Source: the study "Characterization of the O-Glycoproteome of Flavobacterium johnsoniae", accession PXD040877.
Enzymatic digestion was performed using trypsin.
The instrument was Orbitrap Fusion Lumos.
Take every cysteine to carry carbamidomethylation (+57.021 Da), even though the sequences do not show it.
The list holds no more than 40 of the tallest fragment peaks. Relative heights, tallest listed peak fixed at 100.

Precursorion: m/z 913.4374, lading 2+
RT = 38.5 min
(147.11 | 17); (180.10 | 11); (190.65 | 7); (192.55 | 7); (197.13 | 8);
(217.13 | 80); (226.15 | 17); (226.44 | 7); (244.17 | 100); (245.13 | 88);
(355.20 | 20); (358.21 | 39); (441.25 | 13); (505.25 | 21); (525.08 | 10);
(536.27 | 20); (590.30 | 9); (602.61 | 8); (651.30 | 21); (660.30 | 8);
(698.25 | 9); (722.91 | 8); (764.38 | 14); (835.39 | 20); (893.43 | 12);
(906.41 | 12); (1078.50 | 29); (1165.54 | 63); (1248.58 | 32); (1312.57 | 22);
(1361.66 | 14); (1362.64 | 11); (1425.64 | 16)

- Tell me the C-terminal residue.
  Lysine, symbol K.

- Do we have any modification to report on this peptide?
  Yes, the peptide is modified: oxidation on M6.

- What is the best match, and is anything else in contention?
  GVPFLM(+15.99)SGQEIDYEPK 0.99

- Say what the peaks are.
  {"244.17": "y2", "245.13": "int(PF)", "217.13": "int(PF-CO)", "1165.54": "y10", "358.21": "int(PFL)", "1248.58": "y11-CH4SO", "1078.50": "y9", "1312.57": "y11", "651.30": "y5", "505.25": "int(PFLM(+15.99))", "355.20": "y3-H2O", "536.27": "y4", "835.39": "y14++", "147.11": "y1", "226.15": "a3", "1425.64": "y12", "1361.66": "y12-CH4SO", "764.38": "y6", "893.43": "y7", "197.13": "int(VP)"}

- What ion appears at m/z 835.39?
  The signal at m/z 835.39 corresponds to y14++, namely the last 14 residues (PFLMSGQEIDYEPK), charge 2+.

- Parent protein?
  Candidate alpha glycosidase Glycoside hydrolase family 13 (Fjoh_1208, A5FKN4), residues 330 to 345.

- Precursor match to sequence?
  The theoretical m/z is 913.4375, which gives an error of -0.1 ppm.

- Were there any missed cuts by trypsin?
  It has none.